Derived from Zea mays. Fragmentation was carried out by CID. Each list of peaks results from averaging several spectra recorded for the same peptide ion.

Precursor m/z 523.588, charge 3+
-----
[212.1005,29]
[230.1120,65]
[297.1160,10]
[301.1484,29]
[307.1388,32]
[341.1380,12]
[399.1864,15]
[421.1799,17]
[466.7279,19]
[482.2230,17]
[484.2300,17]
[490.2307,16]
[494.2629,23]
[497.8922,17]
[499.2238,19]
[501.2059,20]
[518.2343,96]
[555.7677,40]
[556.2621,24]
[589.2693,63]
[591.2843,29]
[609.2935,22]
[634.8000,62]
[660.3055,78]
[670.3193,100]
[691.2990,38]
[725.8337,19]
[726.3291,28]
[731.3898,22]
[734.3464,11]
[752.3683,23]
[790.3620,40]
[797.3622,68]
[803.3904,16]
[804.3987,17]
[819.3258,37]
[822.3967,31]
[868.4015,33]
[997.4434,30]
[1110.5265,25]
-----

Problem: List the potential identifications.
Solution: TQASALEAHAAPNC[Carbamidomethyl]K
Conf.: almost certain
Other possibilities: none close

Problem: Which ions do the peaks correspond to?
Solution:
212.10: b2-H2O
230.11: b2
301.15: b3
307.14: y2
399.19: y7 2+
421.18: y3
482.22: b10-NH3 2+
499.22: y9 2+
501.21: y4-NH3
518.23: y4
555.77: y10 2+
556.26: y10 2+ iso1
589.27: y5
591.28: y11 2+
634.80: y12 2+
660.31: y6
670.32: y13 2+
725.83: y14-NH3 2+
726.33: y14-NH3 2+ iso1
734.35: y14 2+
797.36: y7
868.40: y8
997.44: y9
1110.53: y10